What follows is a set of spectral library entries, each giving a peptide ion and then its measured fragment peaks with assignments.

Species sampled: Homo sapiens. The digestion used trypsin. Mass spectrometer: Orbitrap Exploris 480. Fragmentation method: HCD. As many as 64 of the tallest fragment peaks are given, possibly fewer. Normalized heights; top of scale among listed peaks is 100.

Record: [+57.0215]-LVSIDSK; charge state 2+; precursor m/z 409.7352
120.080(11)
129.066(1)
129.102(13) (y1-H2O)
130.086(5) (y1-NH3)
141.102(4)
143.117(100) (a1)
147.112(10) (y1)
155.117(2)
157.134(1)
169.169(6)
173.128(6) (int(SI-CO))
175.118(6)
183.113(3) (int(SI-H2O))
185.164(5)
187.107(2) (int(VS))
197.128(1)
197.164(11)
199.107(1)
200.139(6)
201.123(4) (int(SI))
203.121(1)
204.133(1)
211.106(1)
213.157(1)
216.134(5) (y2-H2O)
221.103(2)
225.158(2)
227.020(2)
232.140(1)
234.145(32) (y2)
242.185(34) (a2)
249.097(2)
260.196(1)
267.112(3)
270.181(2) (b2)
305.181(2)
316.149(5) (int(SID))
331.159(2) (y3-H2O)
347.227(1)
349.170(15) (y3)
357.211(2) (b3)
360.196(3)
403.180(2) (int(SIDS))
415.216(1) (int(VSID))
457.248(1)
462.255(6) (y4)
468.270(3)
488.309(2)
492.245(2)
513.255(1)
514.265(1)
531.275(2) (y5-H2O)
549.286(35) (y5)
556.311(2)
572.304(1)
573.291(3)
590.319(3)
604.329(1)
605.327(4)
615.330(2)
630.341(2) (y6-H2O)
648.354(15) (y6)
660.356(3)
713.381(2)
Confidence: 90%